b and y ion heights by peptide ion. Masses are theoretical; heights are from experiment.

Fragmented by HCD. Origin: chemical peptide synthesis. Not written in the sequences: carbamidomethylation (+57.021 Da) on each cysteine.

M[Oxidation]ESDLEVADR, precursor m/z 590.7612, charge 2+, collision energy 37
904.437,1.00 "y8"
175.119,0.82 "y1"
702.378,0.74 "y6"
460.251,0.72 "y4"
589.294,0.71 "y5"
817.405,0.54 "y7"
361.183,0.44 "y3"
277.085,0.32 "b2"
1033.480,0.19 "y9"
290.146,0.11 "y2"
479.144,0.10 "b4"
364.117,0.07 "b3"
592.228,0.01 "b5"

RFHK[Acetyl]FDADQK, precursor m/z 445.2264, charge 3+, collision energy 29
530.254,1.00 "b8++"
437.222,0.97 "b6++"
306.174,0.62 "b4++"
441.236,0.61 "b3"
611.341,0.30 "b4"
275.171,0.26 "y2"
576.262,0.25 "y5"
723.331,0.25 "y6"
472.741,0.22 "b7++"
147.113,0.18 "y1"
379.708,0.15 "b5++"
461.235,0.15 "y4"
304.177,0.14 "b2"
1059.501,0.11 "b8"
447.222,0.07 "y7++"
221.121,0.06 "b3++"
758.410,0.06 "b5"
873.437,0.06 "b6"
893.436,0.06 "y7"
390.198,0.05 "y3"
944.474,0.02 "b7"

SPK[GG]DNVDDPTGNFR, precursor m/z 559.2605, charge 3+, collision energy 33
691.352,1.00 "y6"
594.299,0.64 "y5"
346.180,0.50 "y6++"
493.252,0.48 "y4"
656.300,0.22 "b5"
806.379,0.15 "y7"
921.406,0.15 "y8"
427.230,0.14 "b3"
755.368,0.14 "b6"
985.422,0.12 "b8"
175.119,0.11 "y1"
542.257,0.09 "b4"
870.395,0.08 "b7"
185.092,0.07 "b2"
435.701,0.04 "b7++"
746.345,0.04 "y12++"
378.188,0.03 "b6++"
436.230,0.03 "y3"
322.187,0.02 "y2"
403.693,0.02 "y7++"

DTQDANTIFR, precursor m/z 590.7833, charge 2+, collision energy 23
836.426,1.00 "y7"
482.746,0.68 "y8++"
650.362,0.41 "y5"
721.399,0.40 "y6"
964.485,0.39 "y8"
322.187,0.31 "y2"
217.082,0.24 "b2"
536.319,0.21 "y4"
460.167,0.18 "b4"
435.271,0.13 "y3"
531.205,0.13 "b5"
533.270,0.11 "y9++"
175.119,0.10 "y1"
345.140,0.09 "b3"
746.295,0.06 "b7"
645.247,0.04 "b6"
859.379,0.04 "b8"
1006.448,0.02 "b9"

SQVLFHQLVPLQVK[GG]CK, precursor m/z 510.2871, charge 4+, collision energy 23
648.350,1.00 "y4"
608.350,0.92 "y14+++"
216.098,0.85 "b2"
549.281,0.80 "y3"
526.798,0.68 "b9++"
493.776,0.66 "y7++"
575.319,0.62 "b5"
776.408,0.43 "y5"
1052.589,0.35 "b9"
307.143,0.29 "y2"
986.545,0.26 "y7"
477.264,0.25 "b8++"
315.166,0.17 "b3"
631.866,0.16 "b11++"
324.679,0.13 "y4++"
695.896,0.11 "b12++"
953.520,0.11 "b8"
388.708,0.09 "y5++"
537.633,0.09 "y12+++"
543.310,0.09 "y8++"
147.113,0.07 "y1"
428.250,0.06 "b4"
889.492,0.05 "y6"
275.144,0.04 "y3++"

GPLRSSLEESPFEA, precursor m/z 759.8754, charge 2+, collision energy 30
1056.532,1.00 "b10"
463.219,0.53 "y4"
969.500,0.42 "b9"
1300.653,0.22 "b12"
577.296,0.21 "b11++"
840.457,0.18 "b8"
715.352,0.16 "b13++"
550.251,0.15 "y5"
711.415,0.13 "b7"
650.830,0.12 "b12++"
528.770,0.11 "b10++"
155.081,0.07 "b2"
219.098,0.07 "y2"
366.166,0.05 "y3"
424.267,0.04 "b4"
485.254,0.03 "b9++"
598.331,0.02 "b6"
679.293,0.02 "y6"
420.732,0.01 "b8++"

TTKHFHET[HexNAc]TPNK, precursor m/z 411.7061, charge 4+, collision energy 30
481.241,1.00 "y10+++"
358.208,0.71 "y3"
147.113,0.28 "y1"
203.103,0.28 "b2"
441.217,0.27 "b7++"
261.156,0.15 "y2"
376.696,0.15 "b6++"
459.256,0.13 "y4"
881.426,0.10 "b7"
615.325,0.09 "b5"
752.384,0.07 "b6"
515.246,0.03 "y7++"
382.195,0.02 "y5++"

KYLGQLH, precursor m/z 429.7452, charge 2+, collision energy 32
156.077,1.00 "y1"
567.325,0.40 "y5"
269.161,0.36 "y2"
454.241,0.28 "y4"
730.388,0.27 "y6"
292.166,0.07 "b2"
590.330,0.06 "b5"
703.414,0.04 "b6"
397.219,0.03 "y3"
405.250,0.03 "b3"

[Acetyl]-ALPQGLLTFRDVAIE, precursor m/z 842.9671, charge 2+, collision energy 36
1063.578,1.00 "y9"
1233.684,0.96 "y11"
950.494,0.83 "y8"
1424.790,0.74 "b13"
261.145,0.70 "y2"
148.060,0.44 "y1"
509.272,0.41 "b5"
1254.684,0.40 "b11"
849.446,0.39 "y7"
1458.795,0.38 "y13"
729.901,0.29 "y13++"
702.378,0.27 "y6"
1176.662,0.22 "y10"
1353.753,0.20 "b12"
1361.742,0.20 "y12"
622.356,0.15 "b6"
227.139,0.12 "b2"
332.182,0.08 "y3"
452.250,0.07 "b4"
786.443,0.07 "y14++"
1139.657,0.06 "b10"
324.192,0.05 "b3"

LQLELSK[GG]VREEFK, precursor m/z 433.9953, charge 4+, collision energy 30
568.807,1.00 "y8++"
625.349,0.64 "y9++"
242.150,0.57 "b2"
689.870,0.41 "y10++"
294.181,0.38 "y2"
525.291,0.28 "y7++"
404.222,0.21 "y6++"
147.113,0.20 "y1"
355.234,0.19 "b3"
484.277,0.16 "b4"
807.436,0.07 "y6"
354.687,0.05 "y5++"
708.367,0.05 "y5"
423.224,0.03 "y3"
552.266,0.03 "y4"
746.412,0.03 "y11++"
1136.606,0.03 "y8"
379.540,0.02 "y8+++"
417.235,0.02 "y9+++"
497.944,0.02 "y11+++"
529.623,0.02 "b12+++"
1049.574,0.01 "y7"

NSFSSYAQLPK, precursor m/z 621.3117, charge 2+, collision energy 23
893.473,1.00 "y8"
1040.541,0.63 "y9"
244.166,0.49 "y2"
806.441,0.40 "y7"
202.082,0.36 "b2"
349.151,0.34 "b3"
719.409,0.20 "y6"
520.774,0.19 "y9++"
556.345,0.17 "y5"
357.250,0.14 "y3"
436.183,0.10 "b4"
998.458,0.10 "b9"
485.308,0.09 "y4"
564.290,0.08 "y10++"
885.374,0.03 "b8"
1127.573,0.03 "y10"
147.113,0.02 "y1"
523.215,0.02 "b5"